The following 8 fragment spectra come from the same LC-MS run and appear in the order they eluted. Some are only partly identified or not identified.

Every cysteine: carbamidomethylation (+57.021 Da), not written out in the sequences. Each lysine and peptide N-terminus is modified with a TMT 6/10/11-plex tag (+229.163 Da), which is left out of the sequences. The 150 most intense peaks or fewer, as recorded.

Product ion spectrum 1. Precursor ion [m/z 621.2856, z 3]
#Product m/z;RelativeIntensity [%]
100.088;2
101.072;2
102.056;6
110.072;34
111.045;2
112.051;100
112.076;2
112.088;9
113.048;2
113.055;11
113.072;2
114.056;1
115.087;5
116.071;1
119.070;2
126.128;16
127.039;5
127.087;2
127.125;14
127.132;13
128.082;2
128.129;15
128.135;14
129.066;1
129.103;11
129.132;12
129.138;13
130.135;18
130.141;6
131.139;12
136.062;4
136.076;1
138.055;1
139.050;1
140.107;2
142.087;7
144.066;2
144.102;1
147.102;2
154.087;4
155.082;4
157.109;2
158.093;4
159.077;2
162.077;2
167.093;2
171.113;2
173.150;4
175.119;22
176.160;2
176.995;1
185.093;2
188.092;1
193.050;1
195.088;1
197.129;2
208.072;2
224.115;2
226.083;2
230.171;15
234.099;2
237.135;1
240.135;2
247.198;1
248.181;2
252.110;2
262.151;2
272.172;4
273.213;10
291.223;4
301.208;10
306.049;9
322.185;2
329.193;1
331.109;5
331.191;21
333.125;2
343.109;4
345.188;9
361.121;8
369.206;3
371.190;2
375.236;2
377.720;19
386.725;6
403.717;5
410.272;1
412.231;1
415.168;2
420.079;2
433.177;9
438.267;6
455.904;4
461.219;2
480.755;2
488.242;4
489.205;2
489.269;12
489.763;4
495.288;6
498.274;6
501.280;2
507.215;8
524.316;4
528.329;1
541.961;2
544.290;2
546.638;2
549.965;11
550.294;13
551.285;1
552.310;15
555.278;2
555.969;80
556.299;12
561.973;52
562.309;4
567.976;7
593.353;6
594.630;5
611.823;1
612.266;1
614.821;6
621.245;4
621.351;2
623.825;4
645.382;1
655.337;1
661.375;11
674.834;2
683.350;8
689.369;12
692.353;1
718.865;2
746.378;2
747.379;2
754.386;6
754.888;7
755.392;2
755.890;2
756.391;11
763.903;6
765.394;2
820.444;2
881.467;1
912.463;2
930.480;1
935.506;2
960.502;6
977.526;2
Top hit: AHGGHPGS(+79.97)PRGS(+79.97)LSR
Conf.: 95%
Assigned peaks:
| m/z | ion |
|---|---|
| 110.072 | H immonium |
| 112.088 | R-NH3 immonium |
| 126.128 | reporter ion |
| 127.125 | reporter ion |
| 127.132 | reporter ion |
| 128.129 | reporter ion |
| 128.135 | reporter ion |
| 129.132 | reporter ion |
| 129.138 | reporter ion |
| 130.135 | reporter ion |
| 130.141 | reporter ion |
| 131.139 | reporter ion |
| 157.109 | y1-H2O |
| 158.093 | y1-NH3 |
| 175.119 | y1 |
| 230.171 | cleaved tag |
| 252.110 | HGG internal |
| 262.151 | y2 |
| 273.213 | a1 |
| 301.208 | b1 |
| 329.193 | y6-H3PO4²⁺ |
| 345.188 | b5²⁺ |
| 375.236 | y3 |
| 377.720 | y7-H3PO4²⁺ |
| 410.272 | a2 |
| 438.267 | b2 |
| 461.219 | y8-H3PO4²⁺ |
| 495.288 | b3 |
| 501.280 | y5-H3PO4 |
| 524.316 | a4 |
| 552.310 | b4 |
| 611.823 | b11-H3PO4²⁺ |
| 661.375 | a5 |
| 689.369 | b5 |
| 912.463 | b8-H3PO4 |

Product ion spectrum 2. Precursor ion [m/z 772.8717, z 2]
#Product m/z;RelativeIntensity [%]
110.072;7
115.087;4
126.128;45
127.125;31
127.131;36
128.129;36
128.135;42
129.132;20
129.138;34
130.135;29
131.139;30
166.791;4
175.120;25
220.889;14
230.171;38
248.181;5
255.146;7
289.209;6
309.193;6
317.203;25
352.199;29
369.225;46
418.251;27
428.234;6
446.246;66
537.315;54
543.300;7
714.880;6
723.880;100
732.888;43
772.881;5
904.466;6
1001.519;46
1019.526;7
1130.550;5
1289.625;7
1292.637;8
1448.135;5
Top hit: SEPPGSGS(+79.97)PAPPR
Conf.: 85%
Not ruled out: SEPPGS(+79.97)GSPAPPR (confidence 15%)
These differ only in where the modification sits.
Assigned peaks, taking the likeliest candidate:
| m/z | ion |
|---|---|
| 126.128 | reporter ion |
| 127.125 | reporter ion |
| 127.131 | reporter ion |
| 128.129 | reporter ion |
| 128.135 | reporter ion |
| 129.132 | reporter ion |
| 129.138 | reporter ion |
| 130.135 | reporter ion |
| 131.139 | reporter ion |
| 175.120 | y1 |
| 230.171 | cleaved tag |
| 255.146 | y2-NH3 |
| 289.209 | a1 |
| 317.203 | b1 |
| 352.199 | y3-NH3 |
| 369.225 | y3 |
| 418.251 | a2 |
| 428.234 | b2-H2O |
| 446.246 | b2 |
| 537.315 | y5 |
| 543.300 | b3 |
| 723.880 | prec-H3PO4²⁺ |
| 904.466 | y10-H3PO4 |
| 1001.519 | y11-H3PO4 |

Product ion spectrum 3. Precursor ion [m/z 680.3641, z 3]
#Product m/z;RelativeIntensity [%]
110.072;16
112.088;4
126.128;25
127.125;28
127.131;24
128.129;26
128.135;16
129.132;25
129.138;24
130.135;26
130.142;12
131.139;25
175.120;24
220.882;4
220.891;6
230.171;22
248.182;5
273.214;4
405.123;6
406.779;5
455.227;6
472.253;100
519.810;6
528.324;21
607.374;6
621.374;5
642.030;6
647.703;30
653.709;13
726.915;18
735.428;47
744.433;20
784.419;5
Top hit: RKS(+79.97)QDSVLDPAER
Conf.: 98%
Assigned peaks:
| m/z | ion |
|---|---|
| 112.088 | R-NH3 immonium |
| 126.128 | reporter ion |
| 127.125 | reporter ion |
| 127.131 | reporter ion |
| 128.129 | reporter ion |
| 128.135 | reporter ion |
| 129.132 | reporter ion |
| 129.138 | reporter ion |
| 130.135 | reporter ion |
| 130.142 | reporter ion |
| 131.139 | reporter ion |
| 175.120 | y1 |
| 230.171 | cleaved tag |
| 406.779 | b3-H3PO4²⁺ |
| 455.227 | y4-NH3 |
| 472.253 | y4 |
| 528.324 | b5-H3PO4²⁺ |
| 621.374 | b7-H3PO4²⁺ |
| 647.703 | prec-H3PO4³⁺ |
| 726.915 | b8²⁺ |
| 735.428 | b9-H3PO4²⁺ |
| 784.419 | b9²⁺ |

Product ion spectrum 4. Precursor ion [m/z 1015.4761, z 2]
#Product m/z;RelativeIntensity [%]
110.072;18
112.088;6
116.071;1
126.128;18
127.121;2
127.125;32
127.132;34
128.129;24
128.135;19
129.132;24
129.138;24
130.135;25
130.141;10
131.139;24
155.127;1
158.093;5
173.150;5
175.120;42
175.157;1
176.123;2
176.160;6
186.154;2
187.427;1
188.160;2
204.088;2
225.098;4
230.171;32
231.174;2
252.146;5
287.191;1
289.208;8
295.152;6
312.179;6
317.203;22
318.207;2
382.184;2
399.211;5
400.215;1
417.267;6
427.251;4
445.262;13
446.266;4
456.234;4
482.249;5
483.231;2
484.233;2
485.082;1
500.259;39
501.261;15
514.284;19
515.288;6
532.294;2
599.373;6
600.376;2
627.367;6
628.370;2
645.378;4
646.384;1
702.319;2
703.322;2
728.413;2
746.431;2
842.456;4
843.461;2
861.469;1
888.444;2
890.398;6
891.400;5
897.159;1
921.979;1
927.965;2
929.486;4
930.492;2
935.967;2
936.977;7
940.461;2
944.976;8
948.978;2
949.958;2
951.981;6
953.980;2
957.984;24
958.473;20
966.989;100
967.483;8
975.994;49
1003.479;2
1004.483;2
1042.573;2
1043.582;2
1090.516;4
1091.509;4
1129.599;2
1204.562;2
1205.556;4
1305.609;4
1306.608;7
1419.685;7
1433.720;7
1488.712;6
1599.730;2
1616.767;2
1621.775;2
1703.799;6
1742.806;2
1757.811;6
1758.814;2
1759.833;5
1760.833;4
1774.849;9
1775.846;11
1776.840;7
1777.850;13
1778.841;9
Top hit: SQSLT(+79.97)NSLSTSDTSHR
Conf.: 85%
Not ruled out: SQS(+79.97)LTNSLSTSDTSHR (confidence 15%)
These differ only in where the modification sits.
Assigned peaks, taking the likeliest candidate:
| m/z | ion |
|---|---|
| 110.072 | H immonium |
| 112.088 | R-NH3 immonium |
| 126.128 | reporter ion |
| 127.121 | reporter ion |
| 127.125 | reporter ion |
| 127.132 | reporter ion |
| 128.129 | reporter ion |
| 128.135 | reporter ion |
| 129.132 | reporter ion |
| 129.138 | reporter ion |
| 130.135 | reporter ion |
| 130.141 | reporter ion |
| 131.139 | reporter ion |
| 158.093 | y1-NH3 |
| 175.120 | y1 |
| 176.123 | y1+i |
| 230.171 | cleaved tag |
| 231.174 | cleaved tag+i |
| 289.208 | a1 |
| 295.152 | y2-NH3 |
| 312.179 | y2 |
| 317.203 | b1 |
| 318.207 | b1+i |
| 382.184 | y3-NH3 |
| 399.211 | y3 |
| 400.215 | y3+i |
| 417.267 | a2 |
| 427.251 | b2-H2O |
| 445.262 | b2 |
| 446.266 | b2+i |
| 482.249 | y4-H2O |
| 483.231 | y4-NH3 |
| 500.259 | y4 |
| 501.261 | y4+i |
| 514.284 | b3-H2O |
| 515.288 | b3-H2O+i |
| 532.294 | b3 |
| 627.367 | b4-H2O |
| 628.370 | b4-H2O+i |
| 645.378 | b4 |
| 646.384 | b4+i |
| 702.319 | y6 |
| 703.322 | y6+i |
| 728.413 | b5-H3PO4 |
| 842.456 | b6-H3PO4 |
| 843.461 | b6-H3PO4+i |
| 890.398 | y8 |
| 891.400 | y8+i |
| 929.486 | b7-H3PO4 |
| 930.492 | b7-H3PO4+i |
| 1003.479 | y9 |
| 1004.483 | y9+i |
| 1042.573 | b8-H3PO4 |
| 1043.582 | b8-H3PO4+i |
| 1090.516 | y10 |
| 1129.599 | b9-H3PO4 |
| 1204.562 | y11 |

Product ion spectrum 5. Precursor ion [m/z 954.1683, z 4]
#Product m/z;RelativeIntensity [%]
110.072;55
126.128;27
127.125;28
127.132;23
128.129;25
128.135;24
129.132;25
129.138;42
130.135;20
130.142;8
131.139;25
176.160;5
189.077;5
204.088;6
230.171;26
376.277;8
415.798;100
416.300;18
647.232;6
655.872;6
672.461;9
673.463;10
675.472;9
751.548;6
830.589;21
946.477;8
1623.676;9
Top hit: HNQGDS(+79.97)DDDVEEAHPM(+15.99)DGNDSDYDPKK
Conf.: 60%
Not ruled out: something else (confidence 40%)
Assigned peaks:
| m/z | ion |
|---|---|
| 110.072 | H immonium |
| 126.128 | reporter ion |
| 127.125 | reporter ion |
| 127.132 | reporter ion |
| 128.129 | reporter ion |
| 128.135 | reporter ion |
| 129.132 | reporter ion |
| 129.138 | reporter ion |
| 130.135 | reporter ion |
| 130.142 | reporter ion |
| 131.139 | reporter ion |
| 230.171 | cleaved tag |
| 376.277 | y1 |
| 415.798 | y3²⁺ |
| 416.300 | y3²⁺+i |
| 647.232 | b9²⁺ |
| 655.872 | y7²⁺ |
| 830.589 | y3 |
| 1623.676 | b13-H3PO4 |

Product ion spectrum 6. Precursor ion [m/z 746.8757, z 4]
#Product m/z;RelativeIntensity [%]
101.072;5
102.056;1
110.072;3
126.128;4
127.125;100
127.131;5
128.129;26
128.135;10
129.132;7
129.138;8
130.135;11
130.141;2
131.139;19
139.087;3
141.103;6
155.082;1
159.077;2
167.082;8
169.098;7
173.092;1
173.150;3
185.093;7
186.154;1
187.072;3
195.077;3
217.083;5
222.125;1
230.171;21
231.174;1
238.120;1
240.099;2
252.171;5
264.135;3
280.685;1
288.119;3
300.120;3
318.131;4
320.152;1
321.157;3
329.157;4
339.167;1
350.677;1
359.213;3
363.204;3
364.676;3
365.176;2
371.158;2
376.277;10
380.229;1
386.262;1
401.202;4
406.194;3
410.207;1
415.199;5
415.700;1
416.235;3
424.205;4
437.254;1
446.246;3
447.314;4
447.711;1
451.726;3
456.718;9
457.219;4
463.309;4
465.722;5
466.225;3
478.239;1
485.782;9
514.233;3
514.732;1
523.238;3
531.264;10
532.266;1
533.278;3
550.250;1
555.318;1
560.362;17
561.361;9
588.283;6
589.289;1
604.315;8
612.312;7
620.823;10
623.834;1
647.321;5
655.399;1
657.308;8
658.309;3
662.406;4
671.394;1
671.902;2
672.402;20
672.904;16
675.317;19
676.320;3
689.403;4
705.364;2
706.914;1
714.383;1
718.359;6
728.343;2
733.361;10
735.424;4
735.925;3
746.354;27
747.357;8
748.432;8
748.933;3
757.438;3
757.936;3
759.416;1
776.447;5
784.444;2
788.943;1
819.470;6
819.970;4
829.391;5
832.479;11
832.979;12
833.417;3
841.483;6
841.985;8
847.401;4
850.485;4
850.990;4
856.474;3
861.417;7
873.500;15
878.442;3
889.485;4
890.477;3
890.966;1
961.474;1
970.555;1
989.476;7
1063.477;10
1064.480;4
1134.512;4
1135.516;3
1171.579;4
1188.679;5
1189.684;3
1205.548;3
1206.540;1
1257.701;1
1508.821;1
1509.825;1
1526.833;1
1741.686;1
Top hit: EGDGSATTDAAPATS(+79.97)PKAEEPSK
Conf.: 98%
Assigned peaks:
| m/z | ion |
|---|---|
| 102.056 | E immonium |
| 126.128 | reporter ion |
| 127.125 | reporter ion |
| 127.131 | reporter ion |
| 128.129 | reporter ion |
| 128.135 | reporter ion |
| 129.132 | reporter ion |
| 129.138 | reporter ion |
| 130.135 | reporter ion |
| 130.141 | reporter ion |
| 131.139 | reporter ion |
| 230.171 | cleaved tag |
| 231.174 | cleaved tag+i |
| 280.685 | y3²⁺ |
| 288.119 | TDA internal |
| 300.120 | TTD-H2O internal |
| 318.131 | TTD internal |
| 359.213 | b1 |
| 376.277 | y1 |
| 416.235 | b2 |
| 463.309 | y2 |
| 531.264 | b3 |
| 532.266 | b3+i |
| 560.362 | y3 |
| 561.361 | y3+i |
| 588.283 | b4 |
| 589.289 | b4+i |
| 647.321 | a5 |
| 655.399 | PKAE internal |
| 657.308 | b5-H2O |
| 658.309 | b5-H2O+i |
| 671.394 | y4-H2O |
| 672.402 | y8²⁺ |
| 672.904 | y8²⁺+i |
| 675.317 | b5 |
| 676.320 | b5+i |
| 689.403 | y4 |
| 706.914 | y9-H3PO4²⁺ |
| 728.343 | b6-H2O |
| 757.438 | y10-H3PO4²⁺ |
| 757.936 | y10-H3PO4²⁺+i |
| 784.444 | PKAEE internal |
| 829.391 | b7-H2O |
| 841.483 | y12-H3PO4²⁺ |
| 841.985 | y12-H3PO4²⁺+i |
| 847.401 | b7 |
| 889.485 | y6 |
| 1063.477 | b9 |
| 1064.480 | b9+i |
| 1134.512 | b10 |
| 1135.516 | b10+i |
| 1205.548 | b11 |

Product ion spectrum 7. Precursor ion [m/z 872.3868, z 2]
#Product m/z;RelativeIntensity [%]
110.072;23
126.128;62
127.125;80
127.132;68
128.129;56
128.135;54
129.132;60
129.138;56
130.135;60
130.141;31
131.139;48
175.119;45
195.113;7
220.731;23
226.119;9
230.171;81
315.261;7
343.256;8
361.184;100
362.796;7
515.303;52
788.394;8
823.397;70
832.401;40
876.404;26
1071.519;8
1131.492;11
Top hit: LGDAS(+79.97)DTEAVDGER
Conf.: 85%
Not ruled out: something else (confidence 15%)
Assigned peaks:
| m/z | ion |
|---|---|
| 126.128 | reporter ion |
| 127.125 | reporter ion |
| 127.132 | reporter ion |
| 128.129 | reporter ion |
| 128.135 | reporter ion |
| 129.132 | reporter ion |
| 129.138 | reporter ion |
| 130.135 | reporter ion |
| 130.141 | reporter ion |
| 131.139 | reporter ion |
| 175.119 | y1 |
| 230.171 | cleaved tag |
| 315.261 | a1 |
| 343.256 | b1 |
| 361.184 | y3 |
| 515.303 | b3 |
| 823.397 | prec-H3PO4²⁺ |
| 876.404 | y8 |
| 1071.519 | b9-H3PO4 |
| 1131.492 | y11-H3PO4 |

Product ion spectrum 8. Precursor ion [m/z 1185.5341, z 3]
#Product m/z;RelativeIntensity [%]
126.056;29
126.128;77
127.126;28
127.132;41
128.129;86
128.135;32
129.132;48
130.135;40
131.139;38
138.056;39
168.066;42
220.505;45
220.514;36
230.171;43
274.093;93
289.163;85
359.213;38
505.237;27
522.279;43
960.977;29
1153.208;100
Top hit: EYVS(+79.97)NDATQSDDEEKLQSQQTDTDGGR
Conf.: 50%
Not ruled out: EYVSNDAT(+79.97)QSDDEEKLQSQQTDTDGGR (confidence 5%); something else (confidence 45%)
These differ only in where the modification sits.
Assigned peaks, taking the likeliest candidate:
| m/z | ion |
|---|---|
| 126.128 | reporter ion |
| 127.126 | reporter ion |
| 127.132 | reporter ion |
| 128.129 | reporter ion |
| 128.135 | reporter ion |
| 129.132 | reporter ion |
| 130.135 | reporter ion |
| 131.139 | reporter ion |
| 230.171 | cleaved tag |
| 289.163 | y3 |
| 359.213 | b1 |
| 505.237 | y5 |
| 522.279 | b2 |
| 960.977 | y15²⁺ |

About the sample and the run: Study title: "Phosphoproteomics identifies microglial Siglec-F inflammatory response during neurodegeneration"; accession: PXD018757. organism=Mus musculus. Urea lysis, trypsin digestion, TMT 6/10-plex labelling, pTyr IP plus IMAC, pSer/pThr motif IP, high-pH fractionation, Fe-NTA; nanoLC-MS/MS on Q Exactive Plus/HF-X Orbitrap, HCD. Conditions of this sample: method: TMT labelled, phosphopeptide enrichment, LC-MS/MS. Protein digestion was performed with trypsin. Spectra were acquired by HCD fragmentation.